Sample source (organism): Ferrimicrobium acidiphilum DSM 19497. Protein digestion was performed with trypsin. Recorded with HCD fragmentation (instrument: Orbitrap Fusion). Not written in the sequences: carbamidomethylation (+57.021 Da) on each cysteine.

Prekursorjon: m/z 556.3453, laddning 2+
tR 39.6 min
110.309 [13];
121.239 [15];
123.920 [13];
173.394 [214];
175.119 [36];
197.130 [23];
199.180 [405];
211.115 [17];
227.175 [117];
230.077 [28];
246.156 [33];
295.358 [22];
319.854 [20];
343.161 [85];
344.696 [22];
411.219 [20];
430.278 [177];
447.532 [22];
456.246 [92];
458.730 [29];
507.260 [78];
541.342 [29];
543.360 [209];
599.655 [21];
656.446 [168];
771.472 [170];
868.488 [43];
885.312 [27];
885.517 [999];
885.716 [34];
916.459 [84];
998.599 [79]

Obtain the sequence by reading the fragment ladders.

Precursor m/z = 556.3453, charge = 2+, neutral mass = 1110.676 Da.

Beginning at water plus a proton (19.018), read the y ions from the C-terminus:
y1 175.119: +156.101 = R
y2 246.156: +71.037 = A
y4 430.278: +184.122 = perhaps A + L/I (order unknown)
y5 543.360: +113.082 = L/I
y6 656.446: +113.086 = L/I
y7 771.472: +115.026 = D
y8 885.517: +114.045 = N
y9 998.599: +113.082 = L/I
Intact peptide (MH+) less the final y ion: 113.08 = L/I

b series read N-terminus first; origin at a proton (1.007):
b2 227.175: +226.168 = perhaps L/I + L/I
b4 456.246: +229.071 = perhaps D + N (order unknown)

Putting the steps together: LLNDLL{184.122}AR. This is not a full sequence. Leu and Ile weigh the same, so both are written L.

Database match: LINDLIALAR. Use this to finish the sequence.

184.122: AL, 184.121 by calculation
Its calculated mass is 1110.676 Da, and the precursor gives 1110.676.

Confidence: 99%
Identified fragments: 885.517 y8, 199.180 a2, 543.360 y5, 430.278 y4, 771.472 y7, 656.446 y6, 227.175 b2, 456.246 b4, 343.161 IND internal, 998.599 y9, 868.488 y8-NH3, 175.119 y1, 246.156 y2, 230.077 ND internal